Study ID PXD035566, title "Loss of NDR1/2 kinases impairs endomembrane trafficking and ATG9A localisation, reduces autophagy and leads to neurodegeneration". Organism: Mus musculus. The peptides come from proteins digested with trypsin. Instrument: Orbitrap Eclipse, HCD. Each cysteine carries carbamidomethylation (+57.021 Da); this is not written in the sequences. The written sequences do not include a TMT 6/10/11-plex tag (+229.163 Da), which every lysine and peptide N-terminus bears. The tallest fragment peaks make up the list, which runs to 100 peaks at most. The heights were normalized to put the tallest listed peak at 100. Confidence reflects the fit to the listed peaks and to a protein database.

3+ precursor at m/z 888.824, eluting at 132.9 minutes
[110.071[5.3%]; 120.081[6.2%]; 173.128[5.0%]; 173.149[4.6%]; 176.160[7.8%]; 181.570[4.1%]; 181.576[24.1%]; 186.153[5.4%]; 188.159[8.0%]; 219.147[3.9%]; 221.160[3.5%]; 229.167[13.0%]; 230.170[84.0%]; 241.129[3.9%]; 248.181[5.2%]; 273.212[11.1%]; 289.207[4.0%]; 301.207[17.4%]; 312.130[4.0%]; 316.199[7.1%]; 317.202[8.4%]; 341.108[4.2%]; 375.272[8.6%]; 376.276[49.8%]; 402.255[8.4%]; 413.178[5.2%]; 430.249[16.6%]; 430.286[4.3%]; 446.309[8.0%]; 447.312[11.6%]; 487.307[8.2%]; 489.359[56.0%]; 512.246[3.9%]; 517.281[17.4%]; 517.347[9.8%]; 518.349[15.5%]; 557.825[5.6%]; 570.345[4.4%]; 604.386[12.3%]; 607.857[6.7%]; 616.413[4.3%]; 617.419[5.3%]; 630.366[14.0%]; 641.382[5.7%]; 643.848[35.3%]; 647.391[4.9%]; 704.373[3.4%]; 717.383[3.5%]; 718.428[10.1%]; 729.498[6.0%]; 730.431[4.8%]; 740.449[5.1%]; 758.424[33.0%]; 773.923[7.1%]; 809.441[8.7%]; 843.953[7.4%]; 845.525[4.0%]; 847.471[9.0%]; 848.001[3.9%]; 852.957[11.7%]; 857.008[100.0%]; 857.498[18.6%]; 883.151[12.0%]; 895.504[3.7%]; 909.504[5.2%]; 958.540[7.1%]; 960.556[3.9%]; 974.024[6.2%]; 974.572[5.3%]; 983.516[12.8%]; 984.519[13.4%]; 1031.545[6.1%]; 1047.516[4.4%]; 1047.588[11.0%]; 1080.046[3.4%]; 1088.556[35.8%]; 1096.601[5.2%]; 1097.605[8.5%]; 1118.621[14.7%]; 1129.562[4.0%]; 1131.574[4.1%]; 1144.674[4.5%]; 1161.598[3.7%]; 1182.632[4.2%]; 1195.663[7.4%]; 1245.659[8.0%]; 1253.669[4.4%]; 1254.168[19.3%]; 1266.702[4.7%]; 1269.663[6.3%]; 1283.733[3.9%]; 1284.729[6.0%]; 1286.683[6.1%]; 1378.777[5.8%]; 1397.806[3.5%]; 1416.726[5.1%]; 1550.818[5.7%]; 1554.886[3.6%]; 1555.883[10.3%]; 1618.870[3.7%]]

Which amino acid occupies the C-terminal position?
The residue is lysine (K).

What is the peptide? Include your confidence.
{"AESLQVTRGDFLASLENDIK": 0.99}

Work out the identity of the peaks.
230.170 [intact tag] | 489.359 [y2] | 376.276 [y1] | 1088.556 [b18 2+] | 643.848 [b10 2+] | 758.424 [b5] | 857.498 [b6] | 517.281 [b3] | 301.207 [b1] | 430.249 [b2] | 1118.621 [y8] | 630.366 [b4] | 604.386 [y3] | 883.151 [p-NH3 3+] | 852.957 [b14 2+] | 273.212 [a1] | 1047.588 [y7] | 718.428 [y4] | 847.471 [y5] | 809.441 [b13 2+] | 1097.605 [b8-NH3] | 402.255 [a2] | 843.953 [b14-H2O 2+] | 958.540 [b7] | 773.923 [b12 2+] | 1269.663 [b10-NH3] | 974.024 [b16 2+] | 120.081 [imm F] | 1286.683 [b10] | 1378.777 [y10] | 1550.818 [y12] | 557.825 [b8 2+] | 909.504 [b15 2+] | 1416.726 [b11-NH3] | 730.431 [a5] | 1182.632 [y19 2+] | 960.556 [y6] | 717.383 [b11 2+] | 1080.046 [b18-NH3 2+]

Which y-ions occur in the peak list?
y1, y2, y3, y4, y5, y6, y7, y8, y10, y12 and y19.

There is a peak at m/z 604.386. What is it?
Peak at m/z 604.386, assigned y3: the last 3 residues (DIK), charge 1+.

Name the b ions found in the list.
b1, b2, b3, b4, b5, b6, b7, b8, b10, b11, b12, b13, b14, b15, b16 and b18.

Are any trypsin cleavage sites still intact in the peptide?
Number missed: 1, directly after R8.